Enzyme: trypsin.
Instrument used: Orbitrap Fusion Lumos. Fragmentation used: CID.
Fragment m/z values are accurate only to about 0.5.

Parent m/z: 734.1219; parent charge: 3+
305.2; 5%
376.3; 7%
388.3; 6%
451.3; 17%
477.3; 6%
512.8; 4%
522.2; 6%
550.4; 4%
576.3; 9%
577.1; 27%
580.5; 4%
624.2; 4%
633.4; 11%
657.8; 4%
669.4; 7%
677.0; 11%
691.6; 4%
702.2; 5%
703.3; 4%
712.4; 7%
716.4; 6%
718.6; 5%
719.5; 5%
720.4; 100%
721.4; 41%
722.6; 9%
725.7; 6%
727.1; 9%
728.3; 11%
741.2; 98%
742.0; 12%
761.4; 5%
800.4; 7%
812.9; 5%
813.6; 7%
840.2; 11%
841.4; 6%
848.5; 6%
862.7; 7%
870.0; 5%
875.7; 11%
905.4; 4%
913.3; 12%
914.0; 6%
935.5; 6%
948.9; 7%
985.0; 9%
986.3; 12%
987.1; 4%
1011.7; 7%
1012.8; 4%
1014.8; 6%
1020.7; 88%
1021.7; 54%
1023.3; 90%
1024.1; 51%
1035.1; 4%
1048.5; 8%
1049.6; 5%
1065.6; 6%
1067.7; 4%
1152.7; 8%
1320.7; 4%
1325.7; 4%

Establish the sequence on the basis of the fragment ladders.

In neutral form, the 3+ precursor at m/z 734.1219 has a mass of 2199.344 Da.

y ladder from the C-terminus, baseline water + proton = 19.018:
y1 451.3: +432.3 = K(+304.21)
y? 720.4: +269.1 = a gap that could be L/I + R
y? 1152.7: +432.3 = K(+304.21)
Final y -> MH+: 1047.7 = a stretch of undetermined residues

b series from the N-terminal end, starting value H+ (1.007):
b1 376.3: +375.3 = A with the terminal +304.21
b2 477.3: +101.0 = T
b3 576.3: +99.0 = V
b5 761.4: +185.1 = a gap that could be A + N, or G + Q
b6 848.5: +87.1 = S
b7 935.5: +87.0 = S
b8 1048.5: +113.0 = L/I

These steps get as far as [+304.2071]-ATV[185.1]SSLK[+304.2071][269.1]K[+304.2071], leaving the gaps open. I and L are not distinguished.

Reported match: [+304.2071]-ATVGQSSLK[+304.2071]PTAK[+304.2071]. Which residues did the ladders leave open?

GQ weighs 185.080, for the gap of 185.1.
PTA weighs 269.138, for the gap of 269.1.
Its calculated mass is 2199.341 Da, and the precursor gives 2199.344.

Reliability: high, 99%
Peak assignments: 376.3 (b1), 451.3 (y1), 477.3 (b2), 576.3 (b3), 577.1 (y5^2), 633.4 (b4 or y6^2), 677.0 (y7^2), 720.4 (y4), 721.4 (y4+i), 728.3 (precursor-H2O^3), 741.2 (b9^2), 761.4 (b5), 812.9 (y10^2), 840.2 (b11^2), 848.5 (b6), 862.7 (y11^2), 875.7 (b12^2), 913.3 (y12^2), 935.5 (b7), 1048.5 (b8), 1049.6 (b8+i), 1152.7 (y5)